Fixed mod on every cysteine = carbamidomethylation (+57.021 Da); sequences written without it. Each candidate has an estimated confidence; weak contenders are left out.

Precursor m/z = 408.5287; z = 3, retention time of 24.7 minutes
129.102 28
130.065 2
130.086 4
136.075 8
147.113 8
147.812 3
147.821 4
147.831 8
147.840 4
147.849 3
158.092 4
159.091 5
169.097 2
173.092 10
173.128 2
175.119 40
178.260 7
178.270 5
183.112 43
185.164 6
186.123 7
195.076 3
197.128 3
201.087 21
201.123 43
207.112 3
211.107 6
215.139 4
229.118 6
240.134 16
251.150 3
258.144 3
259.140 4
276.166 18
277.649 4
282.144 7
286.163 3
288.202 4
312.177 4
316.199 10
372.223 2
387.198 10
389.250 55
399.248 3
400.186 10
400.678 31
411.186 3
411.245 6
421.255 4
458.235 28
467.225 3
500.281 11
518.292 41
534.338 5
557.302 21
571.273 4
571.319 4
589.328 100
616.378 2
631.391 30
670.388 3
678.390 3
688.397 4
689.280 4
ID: HLESWCVHR (confidence 80%); or VVSCMEELTR (confidence 5%)
Fragment annotation (best match):
- y1, 175.12
- y2, 312.18
- y3, 411.25
- y4, 571.27
- b2, 251.15
- b4, 467.23
- y1-NH3, 158.09
- immonium W, 159.09

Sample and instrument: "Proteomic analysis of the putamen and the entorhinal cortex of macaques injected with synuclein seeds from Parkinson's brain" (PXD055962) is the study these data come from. Sample conditions: organism: Papio (baboon). Digestion enzyme: trypsin. Instrument and fragmentation method: Orbitrap Fusion Lumos, HCD.